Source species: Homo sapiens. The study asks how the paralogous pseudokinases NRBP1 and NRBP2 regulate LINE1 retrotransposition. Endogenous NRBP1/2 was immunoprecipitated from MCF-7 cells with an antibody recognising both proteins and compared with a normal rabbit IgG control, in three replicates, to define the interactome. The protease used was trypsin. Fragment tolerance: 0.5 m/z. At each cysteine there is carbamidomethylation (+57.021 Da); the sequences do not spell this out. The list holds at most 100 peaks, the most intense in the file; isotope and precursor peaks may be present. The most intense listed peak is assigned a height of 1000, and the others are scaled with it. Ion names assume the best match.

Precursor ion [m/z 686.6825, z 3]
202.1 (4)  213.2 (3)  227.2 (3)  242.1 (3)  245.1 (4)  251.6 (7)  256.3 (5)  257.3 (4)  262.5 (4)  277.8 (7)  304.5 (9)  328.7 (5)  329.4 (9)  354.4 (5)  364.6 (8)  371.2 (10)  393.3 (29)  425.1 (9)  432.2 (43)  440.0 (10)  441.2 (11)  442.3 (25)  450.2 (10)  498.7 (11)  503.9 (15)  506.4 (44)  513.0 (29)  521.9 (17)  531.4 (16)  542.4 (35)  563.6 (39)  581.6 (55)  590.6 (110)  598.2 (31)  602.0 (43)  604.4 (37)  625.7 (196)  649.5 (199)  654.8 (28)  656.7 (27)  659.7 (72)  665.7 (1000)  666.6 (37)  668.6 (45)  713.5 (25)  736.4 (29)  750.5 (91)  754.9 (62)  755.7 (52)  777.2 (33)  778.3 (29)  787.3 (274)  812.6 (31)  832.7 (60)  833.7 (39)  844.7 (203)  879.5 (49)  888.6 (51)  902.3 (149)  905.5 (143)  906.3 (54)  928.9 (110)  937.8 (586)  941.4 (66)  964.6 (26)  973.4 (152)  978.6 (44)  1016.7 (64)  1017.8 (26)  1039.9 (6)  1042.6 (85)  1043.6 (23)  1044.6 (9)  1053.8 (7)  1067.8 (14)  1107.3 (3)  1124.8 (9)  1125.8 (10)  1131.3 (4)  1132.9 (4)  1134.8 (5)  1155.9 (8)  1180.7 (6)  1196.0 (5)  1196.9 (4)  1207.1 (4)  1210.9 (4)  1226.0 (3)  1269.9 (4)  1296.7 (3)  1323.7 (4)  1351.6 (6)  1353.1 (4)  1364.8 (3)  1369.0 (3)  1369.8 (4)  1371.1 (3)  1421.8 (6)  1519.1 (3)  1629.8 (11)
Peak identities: 393.3: y3; 506.4: y4; 581.6: b10-H2O++; 590.6: b10++; 625.7: y15+++; 649.5: y5; 713.5: y11++; 750.5: y6; 777.2: b13++; 787.3: y12++; 844.7: y13++; 879.5: y7; 888.6: b8; 902.3: y14++; 928.9: y15-H2O++; 937.8: y15++; 973.4: y16++; 1016.7: b9; 1017.8: b9 isotope; 1042.6: y8; 1043.6: y8 isotope
Best candidate: LAADDFRVKYETE[+14.0157]LAM[+15.9949]R (85%)
Molecular formula: C90H144N24O29S | Calculated mass: 2057.0252 Da | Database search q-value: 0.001 | Measured neutral mass: 2057.026 Da | Order not fixed by the main ion series: R7-V8, A15-R17